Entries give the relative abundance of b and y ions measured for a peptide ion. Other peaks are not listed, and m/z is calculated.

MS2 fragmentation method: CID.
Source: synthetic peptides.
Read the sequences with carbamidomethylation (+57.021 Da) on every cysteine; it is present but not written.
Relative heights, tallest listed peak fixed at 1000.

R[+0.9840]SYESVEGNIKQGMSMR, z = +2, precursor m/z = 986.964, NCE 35
> 393.191|30 = y3
> 524.232|10 = y4
> 581.253|100 = y5
> 709.312|120 = y6
> 718.853|50 = y13++
> 783.374|20 = y14++
> 837.407|90 = y7
> 864.906|70 = y15++
> 899.909|50 = b16++
> 908.422|1000 = y16++
> 909.395|150 = b8
> 950.491|30 = y8
> 1064.534|20 = y9
> 1121.555|160 = y10
> 1136.522|20 = b10
> 1250.598|110 = y11
> 1349.666|30 = y12
> 1392.675|20 = b12
> 1436.698|50 = y13

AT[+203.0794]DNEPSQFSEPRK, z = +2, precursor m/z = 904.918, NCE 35
> 400.267|380 = y3
> 491.198|20 = b3
> 529.309|70 = y4
> 538.280|90 = y9++
> 602.801|20 = y10++
> 616.341|130 = y5
> 659.823|1000 = y11++
> 717.336|200 = y12++
> 734.284|30 = b5
> 763.410|210 = y6
> 831.866|20 = b13++
> 869.400|30 = y13++
> 891.468|40 = y7
> 978.500|20 = y8
> 1075.553|830 = y9
> 1204.596|40 = y10
> 1318.639|120 = y11
> 1409.570|30 = b11
> 1433.666|20 = y12
> 1662.724|20 = b13

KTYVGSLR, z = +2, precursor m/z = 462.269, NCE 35
> 175.119|100 = y1
> 230.150|50 = b2
> 275.155|10 = b5++
> 288.203|120 = y2
> 318.671|10 = b6++
> 347.698|40 = y6++
> 375.235|40 = y3
> 393.213|20 = b3
> 398.222|50 = y7++
> 432.257|250 = y4
> 492.282|50 = b4
> 531.325|180 = y5
> 549.303|20 = b5
> 636.335|40 = b6
> 694.388|590 = y6
> 749.419|50 = b7
> 795.436|1000 = y7

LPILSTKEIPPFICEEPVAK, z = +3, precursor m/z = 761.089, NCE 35
> 324.228|48 = b3
> 414.271|65 = y4
> 416.697|32 = y7++
> 437.312|32 = b4
> 473.239|65 = y8++
> 498.310|16 = b9++
> 543.314|48 = y5
> 546.837|97 = b10++
> 595.300|48 = y10++
> 643.826|1000 = y11++
> 668.897|81 = b12++
> 672.356|129 = y6
> 700.368|32 = y12++
> 725.439|194 = b13++
> 828.937|16 = y14++
> 832.387|242 = y7
> 869.976|32 = b15++
> 879.461|48 = y15++
> 882.529|81 = b8
> 922.977|194 = y16++
> 934.497|65 = b16++
> 945.471|129 = y8
> 979.519|226 = y17++
> 995.614|774 = b9
> 1032.558|32 = b18++
> 1036.061|177 = y18++
> 1068.077|32 = b19++
> 1084.587|32 = y19++
> 1092.539|48 = y9
> 1189.719|129 = b11
> 1286.645|97 = y11
> 1336.787|32 = b12

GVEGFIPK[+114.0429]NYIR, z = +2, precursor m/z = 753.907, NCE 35
> 288.203|10 = y2
> 451.266|10 = y3
> 452.754|110 = y6++
> 471.756|20 = b8++
> 490.230|90 = b5
> 509.296|30 = y7++
> 565.309|30 = y4
> 603.314|200 = b6
> 611.341|40 = y9++
> 666.851|30 = b11++
> 675.862|60 = y10++
> 700.366|10 = b7
> 725.396|20 = y11++
> 807.447|20 = y5
> 904.500|1000 = y6
> 942.504|20 = b8
> 1017.584|160 = y7
> 1164.652|20 = y8
> 1221.674|20 = y9
> 1332.695|20 = b11

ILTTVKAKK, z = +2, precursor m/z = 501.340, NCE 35
> 147.113|36 = y1
> 227.175|214 = b2
> 275.208|18 = y2
> 328.223|89 = b3
> 346.245|71 = y3
> 388.255|607 = y7++
> 428.287|54 = b8++
> 429.271|89 = b4
> 444.797|303 = y8++
> 474.340|286 = y4
> 528.339|71 = b5
> 573.408|125 = y5
> 656.434|71 = b6
> 674.456|196 = y6
> 727.471|107 = b7
> 775.504|1000 = y7
> 855.566|464 = b8
> 888.588|54 = y8

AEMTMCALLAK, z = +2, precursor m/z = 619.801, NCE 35
> 201.087|200 = b2
> 218.150|130 = y2
> 331.234|420 = y3
> 332.127|160 = b3
> 433.175|170 = b4
> 444.318|150 = y4
> 515.355|120 = y5
> 519.761|1000 = y9++
> 564.216|240 = b5
> 584.282|110 = y10++
> 675.386|640 = y6
> 724.246|60 = b6
> 795.283|100 = b7
> 806.426|580 = y7
> 907.474|800 = y8
> 908.367|610 = b8
> 1021.452|360 = b9
> 1038.514|910 = y9
> 1092.489|240 = b10

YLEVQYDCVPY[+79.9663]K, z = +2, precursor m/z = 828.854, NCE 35
> 277.155|60 = b2
> 390.142|60 = y2
> 406.197|130 = b3
> 487.195|1000 = y3
> 505.266|90 = b4
> 576.725|20 = y8++
> 586.264|80 = y4
> 626.259|30 = y9++
> 633.324|100 = b5
> 690.781|40 = y10++
> 746.294|100 = y5
> 747.323|60 = y11++
> 796.388|300 = b6
> 861.321|210 = y6
> 911.415|60 = b7
> 1024.385|340 = y7
> 1071.445|70 = b8
> 1152.443|120 = y8
> 1170.514|710 = b9
> 1251.512|200 = y9
> 1267.566|20 = b10
> 1380.554|80 = y10
> 1510.596|40 = b11